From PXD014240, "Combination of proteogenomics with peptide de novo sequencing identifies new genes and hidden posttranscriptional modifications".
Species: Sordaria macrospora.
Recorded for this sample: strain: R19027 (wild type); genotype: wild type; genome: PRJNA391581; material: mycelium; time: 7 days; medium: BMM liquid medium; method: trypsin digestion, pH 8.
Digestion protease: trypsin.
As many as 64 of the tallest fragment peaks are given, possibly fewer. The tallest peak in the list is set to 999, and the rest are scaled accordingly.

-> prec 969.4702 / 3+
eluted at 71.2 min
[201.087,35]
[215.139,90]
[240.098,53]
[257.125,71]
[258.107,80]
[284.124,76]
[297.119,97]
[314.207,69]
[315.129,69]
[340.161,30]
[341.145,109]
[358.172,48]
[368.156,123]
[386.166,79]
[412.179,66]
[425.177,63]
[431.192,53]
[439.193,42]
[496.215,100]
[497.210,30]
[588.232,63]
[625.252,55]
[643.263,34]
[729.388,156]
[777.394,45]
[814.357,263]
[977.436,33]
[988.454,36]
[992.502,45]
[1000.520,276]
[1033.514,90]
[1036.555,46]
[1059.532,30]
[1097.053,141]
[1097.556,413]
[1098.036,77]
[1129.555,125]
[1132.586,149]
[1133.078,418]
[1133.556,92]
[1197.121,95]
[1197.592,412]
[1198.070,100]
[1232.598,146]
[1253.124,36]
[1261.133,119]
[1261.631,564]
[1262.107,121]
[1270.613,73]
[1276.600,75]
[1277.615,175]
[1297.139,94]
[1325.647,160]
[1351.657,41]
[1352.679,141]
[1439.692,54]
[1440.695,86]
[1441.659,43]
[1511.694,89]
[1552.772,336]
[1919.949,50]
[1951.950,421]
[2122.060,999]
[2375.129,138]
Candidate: GAEGAGAEAAGLGNLDFLRNNAQFQQMR
Assignment confidence: 90%
Elemental formula: C122H192N40O41S; Calculated mass: 2905.3889 Da; Mass error: -0.1 ppm; Intensity explained: 39%; Bonds covered: 9 of 27; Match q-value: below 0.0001; Source protein: UV excision repair protein RAD23 (SMACR_02013, A0A8S8ZUM0); Residues whose order the peaks leave open: G1-E3, A7-E8, G11-L12, G13-D16, F17-R28
Fragment ions: 240.098: b3-H2O, 257.125: internal GAGA, 258.107: b3, 297.119: b4-H2O, 315.129: b4, 358.172: a5, 368.156: b5-H2O, 386.166: b5, 425.177: b6-H2O, 496.215: b7-H2O, 625.252: b8-H2O, 643.263: b8, 1097.053: y19++, 1132.586: y20++, 1232.598: y22++, 1261.133: y23++, 1552.772: y12, 1951.950: y16, 2122.060: y18, 2375.129: y21-H2O